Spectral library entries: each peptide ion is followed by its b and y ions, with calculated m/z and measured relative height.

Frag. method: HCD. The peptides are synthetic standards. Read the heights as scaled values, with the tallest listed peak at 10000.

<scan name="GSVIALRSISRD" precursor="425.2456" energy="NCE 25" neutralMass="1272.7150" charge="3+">
<mz_array>145.061 244.129 377.178 392.737 423.743 459.262 515.804 565.338 577.294</mz_array>
<intensity_array>400 300 100 100 800 5801 10000 3601 200</intensity_array>
<assignment>"b2" "b3" "y3" "b8^2" "y7^2" "y8^2" "y9^2" "y10^2" "y5"</assignment>
</scan>

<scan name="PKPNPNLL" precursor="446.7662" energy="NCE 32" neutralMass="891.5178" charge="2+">
<mz_array>132.102 219.129 226.155 245.186 267.655 323.208 324.677 381.219 437.251 456.282 570.325 648.346 667.377 761.430 795.472</mz_array>
<intensity_array>7271 152 7422 4243 1061 454 4697 2727 3635 4697 454 10000 1666 3940 1818</intensity_array>
<assignment>"y1" "b4^2" "b2" "y2" "b5^2" "b3" "b6^2" "b7^2" "b4" "y4" "y5" "b6" "y6" "b7" "y7"</assignment>
</scan>

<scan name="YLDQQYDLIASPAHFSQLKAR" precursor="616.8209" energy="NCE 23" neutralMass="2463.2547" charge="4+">
<mz_array>277.155 385.552 392.182 414.563 438.242 475.937 493.780 513.632 520.240 529.299 551.974 577.825 606.328 621.341 648.299 649.015 656.860 691.701 702.426 713.402 730.043 767.738 769.944 811.362 827.457 849.494 908.989 926.389 973.018 1039.473 1152.557</mz_array>
<intensity_array>1100 400 500 500 600 800 300 300 700 100 100 2900 400 3799 700 400 10000 200 100 3301 1700 300 1000 200 1000 100 700 1500 300 1801 100</intensity_array>
<assignment>"b2" "y10^3" "b3" "y11^3" "y12^3" "y13^3" "y8^2" "y14^3" "b4" "y9^2" "y15^3" "y10^2" "y16^3" "y11^2" "b5" "y17^3" "y12^2" "y18^3" "y6" "y13^2" "y19^3" "y20^3" "y14^2" "b6" "y15^2" "y7" "y16^2" "b7" "y17^2" "b8" "b9"</assignment>
</scan>

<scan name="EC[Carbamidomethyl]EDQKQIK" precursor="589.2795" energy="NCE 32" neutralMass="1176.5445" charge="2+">
<mz_array>147.113 260.197 290.081 388.255 516.350 524.758 644.409 759.436 790.304 888.479 918.362 1031.446</mz_array>
<intensity_array>10000 2900 3899 1899 2600 4600 3301 4500 1200 5698 1801 1000</intensity_array>
<assignment>"y1" "y2" "b2" "y3" "y4" "y8^2" "y5" "y6" "b6" "y7" "b7" "b8"</assignment>
</scan>

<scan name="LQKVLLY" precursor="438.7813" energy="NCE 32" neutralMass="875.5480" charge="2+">
<mz_array>182.081 242.150 295.165 370.245 408.249 469.313 582.397 635.413 695.481 763.471</mz_array>
<intensity_array>10000 2400 1500 600 300 2800 3701 2100 800 300</intensity_array>
<assignment>"y1" "b2" "y2" "b3" "y3" "b4" "b5" "y5" "b6" "y6"</assignment>
</scan>

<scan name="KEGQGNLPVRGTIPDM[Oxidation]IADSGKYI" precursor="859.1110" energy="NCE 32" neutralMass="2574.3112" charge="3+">
<mz_array>258.145 295.165 315.166 423.260 443.225 480.282 540.301 567.314 614.289 619.336 675.878 682.341 727.373 753.378 781.918 824.426 855.436 866.462 911.978 924.980 947.496 1005.010 1013.497 1048.526 1067.054 1077.036 1141.084 1159.594 1222.616 1224.115 1225.577 1350.749</mz_array>
<intensity_array>1600 6401 800 2400 400 800 800 2800 800 2400 10000 1600 2400 1200 7998 800 6802 800 2400 800 2000 3201 800 1600 800 1200 1200 800 800 800 800 2400</intensity_array>
<assignment>"b2" "y2" "b3" "y3" "b4" "y4" "b10^2" "y5" "b6" "b12^2" "b13^2" "y6" "b7" "y7" "b15^2" "b8" "b16^2" "y8" "b17^2" "y17^2" "b18^2" "b19^2" "y9" "b20^2" "y20^2" "b21^2" "b22^2" "y22^2" "b23^2" "y23^2" "y11" "b13"</assignment>
</scan>

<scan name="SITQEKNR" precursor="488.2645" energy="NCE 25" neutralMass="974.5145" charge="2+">
<mz_array>175.119 201.123 289.162 302.171 388.206 417.257 444.749 546.299 559.272 674.358 775.406</mz_array>
<intensity_array>7300 3000 500 400 10000 1200 1100 1400 500 1200 5498</intensity_array>
<assignment>"y1" "b2" "y2" "b3" "y6^2" "y3" "y7^2" "y4" "b5" "y5" "y6"</assignment>
</scan>

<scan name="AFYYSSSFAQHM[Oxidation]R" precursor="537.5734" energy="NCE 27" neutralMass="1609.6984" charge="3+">
<mz_array>175.119 219.113 322.154 382.176 403.192 446.708 459.213 490.224 533.740 587.272 615.272 658.309 696.804 805.377 892.409 979.441 1066.474</mz_array>
<intensity_array>200 3799 400 900 300 1000 1000 1100 5898 900 7402 900 10000 1000 400 800 1899</intensity_array>
<assignment>"y1" "b2" "y2" "b3" "y6^2" "y7^2" "y3" "y8^2" "y9^2" "y4" "y10^2" "y5" "y11^2" "y6" "y7" "y8" "y9"</assignment>
</scan>